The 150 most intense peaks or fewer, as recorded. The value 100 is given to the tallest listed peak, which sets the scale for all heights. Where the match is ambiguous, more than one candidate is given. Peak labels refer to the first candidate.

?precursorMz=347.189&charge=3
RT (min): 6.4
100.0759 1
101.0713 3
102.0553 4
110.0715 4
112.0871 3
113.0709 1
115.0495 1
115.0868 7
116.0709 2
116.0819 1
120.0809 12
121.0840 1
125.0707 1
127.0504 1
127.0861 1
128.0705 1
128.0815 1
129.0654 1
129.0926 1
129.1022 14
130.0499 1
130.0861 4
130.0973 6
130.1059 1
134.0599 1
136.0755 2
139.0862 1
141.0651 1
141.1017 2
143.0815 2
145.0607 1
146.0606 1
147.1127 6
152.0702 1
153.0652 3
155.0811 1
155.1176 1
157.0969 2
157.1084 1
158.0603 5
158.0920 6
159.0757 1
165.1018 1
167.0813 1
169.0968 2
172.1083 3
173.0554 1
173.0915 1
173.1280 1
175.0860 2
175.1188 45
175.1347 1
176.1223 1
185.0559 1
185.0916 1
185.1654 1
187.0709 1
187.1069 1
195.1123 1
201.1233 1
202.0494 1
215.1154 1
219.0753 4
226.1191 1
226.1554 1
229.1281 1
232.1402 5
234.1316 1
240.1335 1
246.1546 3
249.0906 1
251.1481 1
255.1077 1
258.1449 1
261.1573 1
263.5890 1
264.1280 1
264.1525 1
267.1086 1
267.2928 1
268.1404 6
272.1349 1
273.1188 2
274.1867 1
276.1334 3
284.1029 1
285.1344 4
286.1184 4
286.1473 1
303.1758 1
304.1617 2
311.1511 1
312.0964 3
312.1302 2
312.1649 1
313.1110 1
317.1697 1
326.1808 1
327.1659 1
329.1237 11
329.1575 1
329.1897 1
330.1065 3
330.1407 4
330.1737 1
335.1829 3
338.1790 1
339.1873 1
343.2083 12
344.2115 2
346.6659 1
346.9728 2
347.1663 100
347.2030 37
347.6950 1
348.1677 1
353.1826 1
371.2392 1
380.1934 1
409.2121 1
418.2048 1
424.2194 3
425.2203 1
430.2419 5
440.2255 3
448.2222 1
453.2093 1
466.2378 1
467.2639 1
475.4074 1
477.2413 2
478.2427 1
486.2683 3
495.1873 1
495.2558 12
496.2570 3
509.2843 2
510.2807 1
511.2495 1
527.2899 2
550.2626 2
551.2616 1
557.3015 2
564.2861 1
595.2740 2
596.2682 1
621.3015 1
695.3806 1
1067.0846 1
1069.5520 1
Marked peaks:
175.1188 → y(1) +R
246.1546 → y(2) +A
343.2083 → y(3) +P
172.1083 → y(3)++
430.2419 → y(4) +S
527.2899 → y(5) +P
264.1525 → y(5)++
695.3806 → y(7) +PA
173.0915 → b(3)++ +ESK
157.1084 → y(1)-H2O
158.0920 → y(1)-NH3
229.1281 → y(2)-NH3
326.1808 → y(3)-NH3
509.2843 → y(5)-H2O
339.1873 → y(7)-H2O++
327.1659 → b(3)-H2O
424.2194 → b(4)-H2O
495.2558 → b(5)-H2O
102.0553 → a(1)
353.1826 → PAPS internal
112.0871 → R-NH3 immonium
176.1223 → y(1) isotope
344.2115 → y(3) isotope
425.2203 → b(4)-H2O isotope
496.2570 → b(5)-H2O isotope
First choice: ESKPAPSPAR 0.99
PTMs: none
Chemical formula: C44H74N14O15
Calculated monoisotopic mass: 1038.5458 Da
Explained intensity: 24%
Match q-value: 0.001
Observed mass: 1038.545 Da
Order not fixed by the main ion series: E1-K3, P4-A5

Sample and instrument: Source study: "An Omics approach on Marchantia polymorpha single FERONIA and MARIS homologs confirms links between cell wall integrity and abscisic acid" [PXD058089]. The sample was sourced from Marchantia polymorpha. The sample: run type: fraction series; material: thallus with rhizoids; pooled conditions: Tak-1, Tak-2, Mpfer-1, Mpmri-1; extract: strong cation exchange fractionation; fraction: SCX fraction 8. Peptides were generated by digestion with trypsin. Precursors were fragmented using HCD; instrument: Q Exactive Plus.